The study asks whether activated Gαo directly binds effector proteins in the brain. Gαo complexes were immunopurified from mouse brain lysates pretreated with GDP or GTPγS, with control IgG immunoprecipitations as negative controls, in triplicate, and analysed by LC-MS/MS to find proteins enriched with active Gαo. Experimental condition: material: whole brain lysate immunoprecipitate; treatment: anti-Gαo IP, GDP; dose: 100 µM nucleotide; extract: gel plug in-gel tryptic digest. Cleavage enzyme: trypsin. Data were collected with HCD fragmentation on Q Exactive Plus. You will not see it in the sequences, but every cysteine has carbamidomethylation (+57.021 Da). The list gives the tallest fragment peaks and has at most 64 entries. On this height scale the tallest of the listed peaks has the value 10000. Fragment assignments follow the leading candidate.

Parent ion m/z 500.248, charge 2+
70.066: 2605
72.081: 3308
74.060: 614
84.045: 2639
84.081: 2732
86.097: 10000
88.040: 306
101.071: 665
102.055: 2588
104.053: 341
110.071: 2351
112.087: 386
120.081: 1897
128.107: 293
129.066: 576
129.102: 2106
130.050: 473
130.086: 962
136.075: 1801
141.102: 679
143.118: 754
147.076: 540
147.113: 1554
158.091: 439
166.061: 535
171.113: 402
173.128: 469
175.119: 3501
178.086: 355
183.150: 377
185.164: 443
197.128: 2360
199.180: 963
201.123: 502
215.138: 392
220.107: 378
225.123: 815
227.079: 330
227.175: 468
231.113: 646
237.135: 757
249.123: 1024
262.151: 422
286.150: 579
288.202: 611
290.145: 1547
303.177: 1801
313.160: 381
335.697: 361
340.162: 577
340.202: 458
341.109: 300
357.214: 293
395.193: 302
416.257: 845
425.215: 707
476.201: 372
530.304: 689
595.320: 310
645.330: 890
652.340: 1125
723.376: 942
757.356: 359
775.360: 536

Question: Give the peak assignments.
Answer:
y1 +R: 175.119
y2 +S: 262.151
y3 +Y: 425.215
y5 +GI: 595.320
y6 +G: 652.340
y7 +A: 723.376
y1-NH3: 158.091
a1: 102.055
a2: 249.123
imm(E-H2O): 84.045
imm(L/I): 86.097
imm(R-NH3): 112.087
imm(F): 120.081
imm(Y): 136.075

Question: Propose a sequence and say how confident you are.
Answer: EFAGGIYSR
How sure: 99%
Other possibilities: nothing close

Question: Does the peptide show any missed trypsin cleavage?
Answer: No, none.